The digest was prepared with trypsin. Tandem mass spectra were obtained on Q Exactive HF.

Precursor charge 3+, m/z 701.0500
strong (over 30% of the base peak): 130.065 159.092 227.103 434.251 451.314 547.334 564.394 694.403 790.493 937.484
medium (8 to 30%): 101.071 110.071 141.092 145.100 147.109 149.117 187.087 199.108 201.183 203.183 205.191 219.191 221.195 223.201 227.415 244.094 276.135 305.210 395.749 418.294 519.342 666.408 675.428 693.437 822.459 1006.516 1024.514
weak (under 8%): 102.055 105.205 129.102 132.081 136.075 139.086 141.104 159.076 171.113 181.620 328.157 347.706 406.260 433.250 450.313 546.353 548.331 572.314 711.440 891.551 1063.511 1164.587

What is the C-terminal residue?
That is lysine (K).

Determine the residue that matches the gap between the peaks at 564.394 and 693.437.
The gap is 129.043, which matches glutamate (E), residue mass 129.043.

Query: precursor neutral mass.
Applying (m/z − 1.00728) × 3 yields 2100.128 Da.

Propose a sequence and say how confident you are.
[+304.2054]-ELFQDSWTPELK[+304.2054] - 99%

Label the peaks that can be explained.
101.071 → imm Q
102.055 → imm E
159.092 → imm W
227.103 → int(PE)
305.210 → cleaved tag
395.749 → y4++
406.260 → a1
434.251 → b1
451.314 → y1
519.342 → a2
547.334 → b2
564.394 → y2
666.408 → a3
675.428 → y3-H2O
693.437 → y3
694.403 → b3
790.493 → y4
822.459 → b4
937.484 → b5
1024.514 → b6

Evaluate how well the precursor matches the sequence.
Compared with the calculated m/z (701.0524), the error amounts to -3.4 ppm.

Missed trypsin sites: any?
None present.